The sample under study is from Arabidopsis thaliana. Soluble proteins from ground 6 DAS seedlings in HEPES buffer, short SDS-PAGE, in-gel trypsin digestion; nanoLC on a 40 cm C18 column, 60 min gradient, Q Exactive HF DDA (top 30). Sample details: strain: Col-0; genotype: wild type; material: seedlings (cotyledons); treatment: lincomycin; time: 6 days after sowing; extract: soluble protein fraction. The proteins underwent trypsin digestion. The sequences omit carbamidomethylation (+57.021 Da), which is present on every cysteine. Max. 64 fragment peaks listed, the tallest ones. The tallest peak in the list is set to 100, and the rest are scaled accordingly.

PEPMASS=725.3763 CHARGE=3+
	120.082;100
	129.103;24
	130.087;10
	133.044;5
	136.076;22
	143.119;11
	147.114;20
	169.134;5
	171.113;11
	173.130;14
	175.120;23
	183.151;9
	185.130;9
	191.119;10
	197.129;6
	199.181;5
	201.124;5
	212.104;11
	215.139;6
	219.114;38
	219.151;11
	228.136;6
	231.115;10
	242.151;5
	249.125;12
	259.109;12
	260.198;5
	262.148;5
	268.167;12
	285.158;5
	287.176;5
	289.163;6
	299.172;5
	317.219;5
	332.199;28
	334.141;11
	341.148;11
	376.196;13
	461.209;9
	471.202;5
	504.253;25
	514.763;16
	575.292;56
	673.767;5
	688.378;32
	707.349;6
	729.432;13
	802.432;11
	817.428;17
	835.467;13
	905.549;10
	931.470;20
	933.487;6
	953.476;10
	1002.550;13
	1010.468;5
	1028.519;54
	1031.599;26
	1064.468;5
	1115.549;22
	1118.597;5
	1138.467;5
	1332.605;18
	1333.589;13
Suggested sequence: FALVGIGAIGCSPNELAQNSR - more likely than not; FALIGVGAIGCSPNELAQNSR - less likely
Another sequence also explains some of the peaks.
Annotated peaks (best match): F immonium (120.08), C(cam) immonium (133.04), internal GI-CO (143.12), internal GI (171.11), y1 (175.12), internal AL (185.13), a2 (191.12), internal PN (212.10), b2 (219.11), internal GIG (228.14), internal IGA (242.15), internal GIGA (299.17), b3 (332.20), internal PNE (341.15), y3 (376.20), y4 (504.25), y9 2+ (514.76), y5 (575.29), y6 (688.38), b8 (729.43), y7 (817.43), y8 (931.47), y9 (1028.52), y10 (1115.55), y12 (1332.61)